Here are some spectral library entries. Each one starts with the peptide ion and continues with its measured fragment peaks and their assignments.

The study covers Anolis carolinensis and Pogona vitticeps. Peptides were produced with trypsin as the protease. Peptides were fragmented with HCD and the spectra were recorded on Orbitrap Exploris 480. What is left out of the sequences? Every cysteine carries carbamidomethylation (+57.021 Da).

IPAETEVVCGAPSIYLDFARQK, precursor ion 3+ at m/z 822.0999
129.1028=171(y1-H2O) 133.0434=152(imm(C(cam))) 136.0763=212(imm(Y)) 167.0820=139(internal-PS-H2O) 169.0979=241(internal-PA) 183.1497=169(a2) 185.0930=184(internal-PS) 211.1451=159(b2) 280.1671=162 289.0976=150(internal-CGA)
298.1404=282(internal-PAE) 454.7421=132 483.2515=166 520.7823=171(y8(2+)) 528.2325=237(internal-PAETE) 627.3010=340(internal-PAETEV) 641.3173=176(b6) 649.3790=441(y5) 669.3665=781(y11(2+)) 726.3687=219
733.3943=162(y13(2+)) 740.3835=409(b7) 764.4069=533(y6) 778.7275=156 784.3998=271(y21(3+)) 813.4117=326(y14(2+)) 839.4531=258(b8) 862.9513=277(y15(2+)) 877.4917=512(y7) 912.4765=217(y16(2+))
977.0017=135(y17(2+)) 1014.4581=221 1027.5302=214(y18(2+)) 1040.5546=873(y8) 1056.5112=210(b10) 1127.5538=464(b11) 1153.6396=178(y9) 1240.6703=200(y10) 1337.7245=999(y11) 1465.7968=158(y13)
How sure: 90%

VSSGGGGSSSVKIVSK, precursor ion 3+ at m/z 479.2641
127.0872=267 129.1027=242(y1-H2O) 130.0869=75(y1-NH3) 141.1027=185 147.1134=165(y1) 159.1135=210(a2) 169.0979=186(b2-H2O) 173.0931=87 175.0904=156 186.1244=999
187.1085=204(b2) 197.0927=60 201.0883=184 214.1197=195 234.1466=179(y2) 333.2148=72(y3) 403.2231=99 411.2277=72 430.7405=214 444.8880=92
446.7387=309 468.2215=86 488.3325=120 512.2607=237 524.8068=75(y11(2+)) 547.7784=383 553.3187=125(y12(2+)) 581.8268=176(y13(2+)) 587.2991=62 603.2939=362
612.2984=530 617.3849=175 625.3479=136(y14(2+)) 666.8251=115 668.8600=93(y15(2+)) 748.4154=88 805.4401=233 847.5303=73(y8) 892.4704=402 1023.5157=120
How sure: 99%